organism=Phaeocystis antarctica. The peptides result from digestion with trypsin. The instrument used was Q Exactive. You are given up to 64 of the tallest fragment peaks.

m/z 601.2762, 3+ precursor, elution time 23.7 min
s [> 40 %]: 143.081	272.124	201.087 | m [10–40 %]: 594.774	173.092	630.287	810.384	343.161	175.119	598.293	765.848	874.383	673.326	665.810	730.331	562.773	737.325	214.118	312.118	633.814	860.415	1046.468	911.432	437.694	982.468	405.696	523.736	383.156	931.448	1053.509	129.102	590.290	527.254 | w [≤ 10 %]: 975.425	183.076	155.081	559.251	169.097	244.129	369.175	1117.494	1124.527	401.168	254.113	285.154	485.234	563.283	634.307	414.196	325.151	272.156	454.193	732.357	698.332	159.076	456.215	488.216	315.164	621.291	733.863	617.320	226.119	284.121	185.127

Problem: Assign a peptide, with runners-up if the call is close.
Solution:
* AAEAEAAAAATHM(ox)NTAER 99%

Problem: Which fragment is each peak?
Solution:
| m/z | ion |
|---|---|
| 175.119 | y1+ |
| 590.290 | y5+ |
| 737.325 | y6+ |
| 874.383 | y7+ |
| 437.694 | y7++ |
| 975.425 | y8+ |
| 488.216 | y8++ |
| 1046.468 | y9+ |
| 523.736 | y9++ |
| 1117.494 | y10+ |
| 559.251 | y10++ |
| 594.774 | y11++ |
| 630.287 | y12++ |
| 665.810 | y13++ |
| 730.331 | y14++ |
| 765.848 | y15++ |
| 143.081 | b2+ |
| 272.124 | b3+ |
| 343.161 | b4+ |
| 673.326 | y6-CH4SO+ |
| 810.384 | y7-CH4SO+ |
| 405.696 | y7-CH4SO++ |
| 911.432 | y8-CH4SO+ |
| 456.215 | y8-CH4SO++ |
| 982.468 | y9-CH4SO+ |
| 1053.509 | y10-CH4SO+ |
| 527.254 | y10-CH4SO++ |
| 562.773 | y11-CH4SO++ |
| 598.293 | y12-CH4SO++ |
| 621.291 | y12-H2O++ |
| 633.814 | y13-CH4SO++ |
| 698.332 | y14-CH4SO++ |
| 254.113 | b3-H2O+ |
| 325.151 | b4-H2O+ |
| 454.193 | b5-H2O+ |
| 244.129 | a3+ |
| 315.164 | a4+ |
| 155.081 | int AT-H2O |
| 173.092 | int AT |
| 183.076 | int AE-H2O |
| 201.087 | int AE |
| 214.118 | int AAA |
| 285.154 | int AAAA |
| 401.168 | int AEAE |

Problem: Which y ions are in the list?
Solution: y1, y5, y6, y7, y8, y9, y10, y11, y12, y13, y14 and y15.

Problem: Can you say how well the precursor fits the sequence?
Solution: We calculate m/z 601.2760, so the error is +0.4 ppm.

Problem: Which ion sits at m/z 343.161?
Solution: Ion: b4+. m/z: 343.161. Corresponds to the first 4 residues (AAEA), charge 1+.

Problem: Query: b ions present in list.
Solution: b2, b3 and b4.